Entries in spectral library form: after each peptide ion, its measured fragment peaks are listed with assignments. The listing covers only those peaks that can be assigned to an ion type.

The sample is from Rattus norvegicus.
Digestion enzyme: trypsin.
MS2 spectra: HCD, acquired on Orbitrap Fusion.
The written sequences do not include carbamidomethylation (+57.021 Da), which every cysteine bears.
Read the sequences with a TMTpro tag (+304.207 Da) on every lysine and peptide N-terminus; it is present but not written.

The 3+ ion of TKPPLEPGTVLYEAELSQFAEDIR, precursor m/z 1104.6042
(155.081,4.6%) internal PG
(175.119,25.3%) y1
(238.118,6.6%) internal PGT-H2O
(256.129,8.9%) internal PGT
(288.203,79.6%) y2
(305.214,18.2%) intact tag
(355.197,6.9%) internal PGTV
(403.230,8.0%) y3
(406.262,10.7%) b1
(419.786,20.8%) b2++
(437.240,12.1%) internal PPLE
(468.281,4.8%) internal PGTVL
(468.312,6.1%) b3++
(573.380,29.0%) b5++
(603.308,6.0%) y5
(637.902,100.0%) b6++
(686.427,5.1%) b7++
(714.939,11.6%) b8++
(750.378,12.2%) y6
(756.457,23.0%) b9-H2O++
(765.463,25.9%) b9++
(805.991,22.8%) b10-H2O++
(810.568,4.4%) a2
(814.997,25.5%) b10++
(838.565,35.0%) b2
(871.538,18.0%) b11++
(878.436,9.5%) y7
(965.468,17.6%) y8
(1017.591,5.6%) b13++
(1078.553,18.2%) y9
(1145.756,5.4%) b5
(1207.594,10.1%) y10
(1274.797,21.1%) b6
(1278.632,16.0%) y11
(1407.675,11.0%) y12
(1570.738,12.3%) y13
(1683.826,7.3%) y14
(1684.829,8.6%) y14 isotope
ID confidence: firm, 99%